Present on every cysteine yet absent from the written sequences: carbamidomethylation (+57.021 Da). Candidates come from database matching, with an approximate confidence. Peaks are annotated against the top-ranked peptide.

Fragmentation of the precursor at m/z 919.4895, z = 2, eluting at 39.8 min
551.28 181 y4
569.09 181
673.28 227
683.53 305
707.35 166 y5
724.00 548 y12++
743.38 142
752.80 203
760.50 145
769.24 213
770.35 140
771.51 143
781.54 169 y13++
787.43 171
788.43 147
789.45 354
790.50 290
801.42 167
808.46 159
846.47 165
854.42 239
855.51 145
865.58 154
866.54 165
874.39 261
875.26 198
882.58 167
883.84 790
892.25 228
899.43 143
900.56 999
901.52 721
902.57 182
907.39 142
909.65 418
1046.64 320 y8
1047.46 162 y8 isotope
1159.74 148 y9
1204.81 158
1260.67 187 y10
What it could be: {"LYDGETLEPLRIQYK": "secure, 99%"}
Chemical formula: C84H132N20O26 | Calculated mass: 1836.9622 Da | Cleavages seen: 7 of 14 | Observed mass: 1836.964 Da

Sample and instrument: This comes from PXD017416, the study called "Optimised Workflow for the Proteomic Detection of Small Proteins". This sample is of Bacillus subtilis subsp. subtilis str. 168 origin. Recorded for this sample: strain: 168 trp+; material: cells (intracellular proteins); extract: Lys-C digest; method: LTQ Orbitrap Elite, CID. The method of fragmentation was CID. Fragments were measured at unit resolution, so match them within 0.5 m/z.